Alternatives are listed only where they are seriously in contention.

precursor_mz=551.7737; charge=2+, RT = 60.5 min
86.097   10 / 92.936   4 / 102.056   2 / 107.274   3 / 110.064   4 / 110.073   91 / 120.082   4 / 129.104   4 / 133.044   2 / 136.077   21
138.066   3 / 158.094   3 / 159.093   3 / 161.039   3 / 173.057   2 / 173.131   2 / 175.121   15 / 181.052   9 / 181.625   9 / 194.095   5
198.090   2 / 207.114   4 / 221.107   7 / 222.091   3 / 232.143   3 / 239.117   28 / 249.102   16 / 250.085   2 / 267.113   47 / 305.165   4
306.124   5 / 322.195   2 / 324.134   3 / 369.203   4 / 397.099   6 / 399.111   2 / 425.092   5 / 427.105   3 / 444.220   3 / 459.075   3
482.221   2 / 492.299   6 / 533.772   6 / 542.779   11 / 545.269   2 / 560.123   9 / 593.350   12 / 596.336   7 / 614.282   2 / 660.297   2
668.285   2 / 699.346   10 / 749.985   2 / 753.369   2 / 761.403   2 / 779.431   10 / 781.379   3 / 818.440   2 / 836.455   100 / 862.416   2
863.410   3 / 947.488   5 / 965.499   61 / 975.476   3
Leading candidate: HEGWTGLFR
P(correct): 99%
Molecular formula: C51H71N15O13; Theoretical neutral mass: 1101.5356 Da; Mass error: -2.5 ppm; Share of listed intensity explained: 72%; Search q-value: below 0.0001; Protein: Adenine nucleotide transporter BT1, chloroplastic/mitochondrial (BT1, Q9SUV1); Position in protein: 157-165; Neutral mass: 1101.533 Da; Order not fixed by the main ion series: none
Peak annotations:
m/z 86.097: immonium L/I
m/z 102.056: immonium E
m/z 110.073: immonium H
m/z 120.082: immonium F
m/z 158.094: y1-NH3
m/z 159.093: immonium W
m/z 175.121: y1
m/z 239.117: a2
m/z 249.102: b2-H2O
m/z 267.113: b2
m/z 305.165: y2-NH3
m/z 306.124: b3-H2O
m/z 322.195: y2
m/z 324.134: b3
m/z 492.299: y4
m/z 542.779: parent-H2O++
m/z 593.350: y5
m/z 668.285: b6
m/z 779.431: y6
m/z 781.379: b7
m/z 818.440: y7-H2O
m/z 836.455: y7
m/z 947.488: y8-H2O
m/z 965.499: y8

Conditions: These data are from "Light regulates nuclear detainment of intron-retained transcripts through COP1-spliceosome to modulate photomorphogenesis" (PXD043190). Taxonomy: Arabidopsis thaliana. Conditions of this sample: genotype: DCS2 overexpression (YFP tag); treatment: immunoprecipitation bait DCS2 (YFP tag). Cleavage enzyme: trypsin. The mass spectrometer used was Orbitrap Fusion, with HCD as the fragmentation method.